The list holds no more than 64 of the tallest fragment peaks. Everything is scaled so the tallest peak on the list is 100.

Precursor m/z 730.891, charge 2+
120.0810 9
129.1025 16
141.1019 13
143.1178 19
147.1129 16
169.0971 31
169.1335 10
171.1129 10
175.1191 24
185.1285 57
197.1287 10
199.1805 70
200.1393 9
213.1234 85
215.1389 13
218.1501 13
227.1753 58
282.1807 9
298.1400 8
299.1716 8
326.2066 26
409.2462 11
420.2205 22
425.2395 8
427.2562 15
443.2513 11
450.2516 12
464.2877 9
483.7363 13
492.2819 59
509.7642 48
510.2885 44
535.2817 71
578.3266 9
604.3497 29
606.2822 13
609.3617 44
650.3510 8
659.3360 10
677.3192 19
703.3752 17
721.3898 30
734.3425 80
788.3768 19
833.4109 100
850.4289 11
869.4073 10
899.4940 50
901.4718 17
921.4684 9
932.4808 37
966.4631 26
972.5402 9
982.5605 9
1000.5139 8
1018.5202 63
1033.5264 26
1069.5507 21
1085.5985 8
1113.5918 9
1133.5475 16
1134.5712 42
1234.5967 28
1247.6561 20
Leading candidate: LLTDPAEAADFVAK
Estimated confidence: 0.90
Modified residues: none
Chemical formula: C66H105N15O22
Theoretical neutral mass: 1459.7559 Da
Intensity explained: 35%
Cleavages seen: 10 of 13
Peak identities: 120.0810 is immonium F, 129.1025 is y(1)-H2O, 147.1129 is y(1), 199.1805 is a(2), 200.1393 is y(2)-H2O, 218.1501 is y(2), 227.1753 is b(2), 298.1400 is int. PAE, 425.2395 is b(4)-H2O, 443.2513 is b(4), 464.2877 is y(4), 509.7642 is y(10)²⁺, 650.3510 is y(6), 703.3752 is y(7)-H2O, 721.3898 is y(7), 833.4109 is y(8)-NH3, 850.4289 is y(8), 921.4684 is y(9), 1000.5139 is y(10)-H2O, 1018.5202 is y(10), 1133.5475 is y(11), 1234.5967 is y(12)

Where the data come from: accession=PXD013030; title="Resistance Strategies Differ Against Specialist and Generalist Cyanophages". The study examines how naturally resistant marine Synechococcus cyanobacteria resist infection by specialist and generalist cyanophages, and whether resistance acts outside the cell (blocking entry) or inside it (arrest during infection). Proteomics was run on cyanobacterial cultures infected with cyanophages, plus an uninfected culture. Sample conditions: organism: Synechococcus; treatment: cyanophage infection. The sample was digested using trypsin. Fragmentation was carried out by HCD, with Q Exactive as the instrument.